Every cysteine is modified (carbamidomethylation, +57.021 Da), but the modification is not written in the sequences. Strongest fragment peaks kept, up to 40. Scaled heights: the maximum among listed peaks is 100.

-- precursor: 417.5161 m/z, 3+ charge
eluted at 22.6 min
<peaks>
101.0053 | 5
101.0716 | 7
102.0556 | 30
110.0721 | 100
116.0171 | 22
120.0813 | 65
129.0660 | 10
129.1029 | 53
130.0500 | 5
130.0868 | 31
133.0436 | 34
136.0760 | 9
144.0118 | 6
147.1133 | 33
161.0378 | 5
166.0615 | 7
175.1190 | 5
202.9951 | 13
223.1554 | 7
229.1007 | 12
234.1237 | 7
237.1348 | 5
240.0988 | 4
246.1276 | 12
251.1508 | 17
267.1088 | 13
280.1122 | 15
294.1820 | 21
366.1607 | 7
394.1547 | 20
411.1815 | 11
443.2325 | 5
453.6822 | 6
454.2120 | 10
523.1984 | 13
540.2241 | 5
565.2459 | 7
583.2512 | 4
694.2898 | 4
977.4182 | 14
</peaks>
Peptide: CLHEQECFK
Posterior probability: 0.99
Molecular formula: C52H79N15O17S2
Calculated mass: 1249.5220 Da
Matched intensity: 72%
Backbone bonds with an ion: 7 of 8
Precursor neutral mass: 1249.526 Da
Residues whose order the peaks leave open: C1-L2
Peak labels: 147.11 = y1 +K; 294.18 = y2 +F; 454.21 = y3 +C; 583.25 = y4 +E; 977.42 = y7 +HEQ; 411.18 = b3 +CLH; 540.22 = b4 +E; 129.10 = y1-H2O; 130.09 = y1-NH3; 565.25 = y4-H2O; 694.29 = y5-NH3; 133.04 = a1; 246.13 = a2; 223.16 = internal LH-CO; 251.15 = internal LH; 267.11 = internal HE; 101.07 = immonium Q; 102.06 = immonium E; 110.07 = immonium H; 120.08 = immonium F

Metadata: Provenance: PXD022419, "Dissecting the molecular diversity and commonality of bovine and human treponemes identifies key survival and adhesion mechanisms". Recorded for this sample: organism: Treponema sp. T19; material: cell pellet. The sample was digested using trypsin. Mass spectrometer: Q Exactive.